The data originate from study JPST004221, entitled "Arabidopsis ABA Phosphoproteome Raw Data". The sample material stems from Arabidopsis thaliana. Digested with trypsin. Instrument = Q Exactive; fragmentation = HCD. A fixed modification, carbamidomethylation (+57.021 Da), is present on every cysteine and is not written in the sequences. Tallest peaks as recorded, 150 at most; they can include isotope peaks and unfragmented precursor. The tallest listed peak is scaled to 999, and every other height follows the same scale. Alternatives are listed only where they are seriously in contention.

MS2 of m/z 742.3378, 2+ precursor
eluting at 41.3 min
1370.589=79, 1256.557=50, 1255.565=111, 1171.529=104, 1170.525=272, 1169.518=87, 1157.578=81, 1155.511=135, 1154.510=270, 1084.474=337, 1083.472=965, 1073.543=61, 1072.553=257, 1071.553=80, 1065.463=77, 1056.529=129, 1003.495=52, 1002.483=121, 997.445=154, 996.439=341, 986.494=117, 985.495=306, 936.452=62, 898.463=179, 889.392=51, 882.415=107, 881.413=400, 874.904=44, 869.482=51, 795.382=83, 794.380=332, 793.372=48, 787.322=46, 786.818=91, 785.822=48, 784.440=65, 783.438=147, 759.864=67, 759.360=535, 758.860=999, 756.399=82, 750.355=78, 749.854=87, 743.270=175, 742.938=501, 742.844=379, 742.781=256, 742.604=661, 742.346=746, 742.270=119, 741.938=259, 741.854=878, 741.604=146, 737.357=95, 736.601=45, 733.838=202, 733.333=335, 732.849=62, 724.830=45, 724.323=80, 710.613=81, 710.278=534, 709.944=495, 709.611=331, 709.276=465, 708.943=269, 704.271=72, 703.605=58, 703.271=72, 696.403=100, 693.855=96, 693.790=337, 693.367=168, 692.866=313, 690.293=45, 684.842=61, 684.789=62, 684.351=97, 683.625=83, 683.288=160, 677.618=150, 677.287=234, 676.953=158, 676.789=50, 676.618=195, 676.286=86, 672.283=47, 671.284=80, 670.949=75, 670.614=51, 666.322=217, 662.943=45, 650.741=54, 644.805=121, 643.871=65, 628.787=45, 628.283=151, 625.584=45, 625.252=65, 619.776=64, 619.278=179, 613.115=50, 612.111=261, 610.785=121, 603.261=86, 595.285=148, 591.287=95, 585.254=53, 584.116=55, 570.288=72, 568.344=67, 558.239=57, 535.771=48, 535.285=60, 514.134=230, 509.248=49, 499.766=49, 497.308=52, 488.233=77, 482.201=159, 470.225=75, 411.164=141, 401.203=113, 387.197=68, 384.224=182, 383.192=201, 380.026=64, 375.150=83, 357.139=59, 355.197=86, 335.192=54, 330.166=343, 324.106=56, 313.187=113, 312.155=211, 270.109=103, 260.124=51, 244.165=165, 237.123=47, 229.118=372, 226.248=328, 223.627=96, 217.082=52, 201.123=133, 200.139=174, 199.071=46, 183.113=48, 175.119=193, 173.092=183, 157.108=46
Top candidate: LDTASDSGAAIAS(ph)PK (99%)
Modified residues: phosphorylation on S13; Chemical formula: C58H99N16O27P; Monoisotopic mass: 1482.6603 Da; Mass error: +0.5 ppm; Backbone bonds with an ion: 13 of 14; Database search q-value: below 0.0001; Residues the ladder does not order: P14-K15
Fragment assignments: 173.092 [TA internal]; 199.071 [DT-H2O internal]; 201.123 [a2]; 217.082 [DT internal]; 229.118 [b2]; 244.165 [y2]; 260.124 [TAS internal]; 312.155 [b3-H2O]; 313.187 [y3-H3PO4]; 330.166 [b3]; 375.150 [DTAS internal]; 383.192 [b4-H2O]; 384.224 [y4-H3PO4]; 401.203 [b4]; 411.164 [y3]; 470.225 [b5-H2O]; 482.201 [y4]; 488.233 [b5]; 497.308 [y5-H3PO4]; 568.344 [y6-H3PO4]; 585.254 [b6-H2O]; 595.285 [y5]; 603.261 [b6]; 619.278 [y13-H2O^2]; 619.776 [y13-H2O^2 isotope]; 628.283 [y13^2]; 628.787 [y13^2 isotope]; 666.322 [y6]; 677.287 [y14-NH3^2]; 690.293 [b7]; 696.403 [y8-H3PO4]; 733.333 [parent-H2O^2]; 733.838 [parent-H2O^2 isotope]; 737.357 [y7]; 783.438 [y9-H3PO4]; 784.440 [y9-H3PO4 isotope]; 794.380 [y8]; 795.382 [y8 isotope]; 881.413 [y9]; 882.415 [y9 isotope]; 889.392 [b10]; 898.463 [y10-H3PO4]; 985.495 [y11-H3PO4]; 986.494 [y11-H3PO4 isotope]; 996.439 [y10]; 997.445 [y10 isotope]; 1002.483 [b11]; 1003.495 [b11 isotope]; 1056.529 [y12-H3PO4]; 1065.463 [y11-H2O]; 1083.472 [y11]; 1084.474 [y11 isotope]; 1154.510 [y12]; 1155.511 [y12 isotope]; 1157.578 [y13-H3PO4]; 1255.565 [y13]; 1370.589 [y14]